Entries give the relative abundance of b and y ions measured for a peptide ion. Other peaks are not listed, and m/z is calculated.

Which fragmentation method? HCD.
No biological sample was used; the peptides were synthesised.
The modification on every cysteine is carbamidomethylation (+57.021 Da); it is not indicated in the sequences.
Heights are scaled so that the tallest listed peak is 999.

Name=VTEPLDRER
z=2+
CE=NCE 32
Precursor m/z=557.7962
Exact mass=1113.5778
m/e | rel_int | label
----- | ----- | -----
175.119 | 260 | y1
201.123 | 120 | b2
304.162 | 60 | y2
330.166 | 10 | b3
393.217 | 999 | y6²⁺
457.738 | 160 | y7²⁺
460.263 | 250 | y3
508.262 | 250 | y8²⁺
575.290 | 20 | y4
655.330 | 50 | b6
688.374 | 10 | y5
785.426 | 140 | y6
811.431 | 30 | b7
914.469 | 40 | y7
940.473 | 110 | b8
1015.517 | 20 | y8

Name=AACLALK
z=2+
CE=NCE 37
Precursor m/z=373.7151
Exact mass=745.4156
m/e | rel_int | label
----- | ----- | -----
143.081 | 450 | b2
147.113 | 999 | y1
260.197 | 699 | y2
303.112 | 150 | b3
331.234 | 589 | y3
416.196 | 220 | b4
444.318 | 340 | y4
604.349 | 280 | y5
675.386 | 130 | y6

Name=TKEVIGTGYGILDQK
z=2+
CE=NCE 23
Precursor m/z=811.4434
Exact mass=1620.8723
m/e | rel_int | label
----- | ----- | -----
147.113 | 50 | y1
230.150 | 350 | b2
275.171 | 599 | y2
359.193 | 240 | b3
390.198 | 180 | y3
458.261 | 460 | b4
503.282 | 200 | y4
571.345 | 669 | b5
616.366 | 10 | y5
628.366 | 140 | b6
673.388 | 160 | y6
696.872 | 20 | y13²⁺
729.414 | 220 | b7
738.391 | 10 | b14²⁺
760.920 | 50 | y14²⁺
786.436 | 50 | b8
836.451 | 100 | y7
893.473 | 340 | y8
949.499 | 110 | b9
994.520 | 190 | y9
1006.520 | 20 | b10
1051.542 | 999 | y10
1119.604 | 130 | b11
1164.626 | 490 | y11
1232.688 | 110 | b12
1263.694 | 210 | y12
1347.715 | 460 | b13
1392.737 | 310 | y13

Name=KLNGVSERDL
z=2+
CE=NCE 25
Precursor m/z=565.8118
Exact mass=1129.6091
m/e | rel_int | label
----- | ----- | -----
242.186 | 204 | b2
356.229 | 57 | b3
403.230 | 45 | y3
442.751 | 102 | b8²⁺
500.265 | 284 | b9²⁺
512.319 | 91 | b5
619.305 | 295 | y5
718.373 | 91 | y6
775.394 | 238 | y7
889.437 | 999 | y8
1002.521 | 601 | y9

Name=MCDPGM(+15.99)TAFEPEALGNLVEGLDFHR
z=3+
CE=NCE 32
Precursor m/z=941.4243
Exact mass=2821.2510
m/e | rel_int | label
----- | ----- | -----
175.119 | 240 | y1
292.078 | 250 | b2
312.178 | 110 | y2
372.693 | 30 | y6²⁺
407.105 | 480 | b3
437.214 | 30 | y7²⁺
459.246 | 490 | y3
486.749 | 50 | y8²⁺
543.291 | 40 | y9²⁺
561.180 | 50 | b5
574.273 | 270 | y4
600.312 | 20 | y10²⁺
628.823 | 80 | y11²⁺
685.365 | 50 | y12²⁺
687.357 | 100 | y5
708.215 | 160 | b6
720.883 | 40 | y13²⁺
744.379 | 789 | y6
785.405 | 20 | y14²⁺
809.263 | 110 | b7
833.931 | 270 | y15²⁺
873.421 | 999 | y7
880.300 | 180 | b8
898.452 | 30 | y16²⁺
971.987 | 50 | y17²⁺
972.490 | 939 | y8
1007.505 | 30 | y18²⁺
1027.368 | 150 | b9
1058.029 | 40 | y19²⁺
1085.574 | 240 | y9
1156.411 | 370 | b10
1160.057 | 20 | y21²⁺
1199.617 | 230 | y10
1208.584 | 160 | y22²⁺
1256.638 | 659 | y11
1266.097 | 30 | y23²⁺
1369.722 | 190 | y12
1382.506 | 30 | b12
1440.759 | 110 | y13
1453.543 | 40 | b13
1566.627 | 20 | b14
1569.802 | 20 | y14
1666.855 | 320 | y15
1795.897 | 40 | y16
1942.966 | 20 | y17

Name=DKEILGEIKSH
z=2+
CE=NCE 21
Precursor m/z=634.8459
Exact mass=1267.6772
m/e | rel_int | label
----- | ----- | -----
156.077 | 430 | y1
243.109 | 320 | y2
244.129 | 290 | b2
371.204 | 150 | y3
373.172 | 549 | b3
484.288 | 200 | y4
486.256 | 440 | b4
513.285 | 120 | y9²⁺
577.332 | 649 | y10²⁺
599.340 | 629 | b5
656.361 | 90 | b6
670.352 | 999 | y6
783.436 | 679 | y7
785.404 | 130 | b7
896.520 | 300 | y8
898.488 | 160 | b8
1025.563 | 360 | y9
1026.583 | 250 | b9
1113.615 | 200 | b10

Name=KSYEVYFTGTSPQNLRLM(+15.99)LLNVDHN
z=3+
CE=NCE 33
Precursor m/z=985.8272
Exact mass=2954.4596
m/e | rel_int | label
----- | ----- | -----
133.061 | 60 | y1
216.134 | 140 | b2
270.120 | 999 | y2
379.198 | 120 | b3
385.147 | 529 | y3
484.215 | 170 | y4
508.240 | 250 | b4
598.258 | 250 | y5
607.309 | 460 | b5
677.369 | 10 | y11²⁺
711.342 | 90 | y6
770.372 | 240 | b6
798.420 | 20 | y13²⁺
824.426 | 70 | y7
846.946 | 90 | y14²⁺
890.462 | 90 | y15²⁺
917.440 | 130 | b7
936.468 | 50 | b16²⁺
940.986 | 60 | y16²⁺
969.497 | 160 | y17²⁺
1018.488 | 90 | b8
1020.021 | 220 | y18²⁺
1084.546 | 40 | y9
1093.555 | 190 | y19²⁺
1123.070 | 20 | b19²⁺
1175.086 | 150 | y20²⁺
1224.621 | 50 | y21²⁺
1236.633 | 30 | b21²⁺
1343.681 | 50 | b23²⁺

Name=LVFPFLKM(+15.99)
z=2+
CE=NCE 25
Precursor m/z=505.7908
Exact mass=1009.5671
m/e | rel_int | label
----- | ----- | -----
166.053 | 30 | y1
213.160 | 749 | b2
294.148 | 80 | y2
326.180 | 220 | y5²⁺
360.228 | 140 | b3
399.715 | 969 | y6²⁺
407.232 | 40 | y3
554.301 | 70 | y4
651.353 | 999 | y5
717.433 | 40 | b6
798.422 | 919 | y6
897.490 | 70 | y7

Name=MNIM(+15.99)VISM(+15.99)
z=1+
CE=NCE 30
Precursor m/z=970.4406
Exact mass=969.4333
m/e | rel_int | label
----- | ----- | -----
166.053 | 80 | y1
246.091 | 340 | b2
253.085 | 360 | y2
359.175 | 599 | b3
366.169 | 100 | y3
465.238 | 70 | y4
506.210 | 999 | b4
605.279 | 759 | b5
612.273 | 50 | y5
718.363 | 110 | b6